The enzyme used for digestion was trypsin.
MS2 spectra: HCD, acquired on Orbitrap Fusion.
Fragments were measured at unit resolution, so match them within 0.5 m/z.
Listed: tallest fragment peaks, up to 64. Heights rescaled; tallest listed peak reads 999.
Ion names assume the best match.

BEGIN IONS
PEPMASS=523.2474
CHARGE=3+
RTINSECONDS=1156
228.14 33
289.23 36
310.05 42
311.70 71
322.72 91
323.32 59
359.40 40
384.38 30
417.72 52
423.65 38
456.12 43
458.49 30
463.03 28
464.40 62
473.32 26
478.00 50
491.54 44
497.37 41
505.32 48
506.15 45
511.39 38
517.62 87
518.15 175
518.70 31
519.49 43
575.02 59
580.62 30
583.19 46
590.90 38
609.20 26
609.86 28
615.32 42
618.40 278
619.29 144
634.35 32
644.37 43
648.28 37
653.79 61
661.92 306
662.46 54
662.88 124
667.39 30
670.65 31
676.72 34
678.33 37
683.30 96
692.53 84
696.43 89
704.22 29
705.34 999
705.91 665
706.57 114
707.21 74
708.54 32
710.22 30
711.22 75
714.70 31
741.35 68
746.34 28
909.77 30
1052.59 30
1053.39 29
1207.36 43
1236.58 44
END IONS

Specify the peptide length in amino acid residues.
The peptide is 15 residues long.

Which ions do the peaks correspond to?
359.40 [y3 +AIR], 644.37 [y5 +RE], 322.72 [y5++], 518.15 [y9++], 575.02 [y10++ +N], 618.40 [y11++ +S], 661.92 [y12++ +S], 705.34 [y13++ +S], 696.43 [y13-H2O++], 228.14 [b3-H2O]

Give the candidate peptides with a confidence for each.
SASSSNSTSDREAIR
Conf.: 99%

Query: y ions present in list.
y3, y5, y9, y10, y11, y12 and y13.

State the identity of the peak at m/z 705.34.
It is y13++ at m/z 705.34: the last 13 residues (SSSNSTSDREAIR), charge 2+.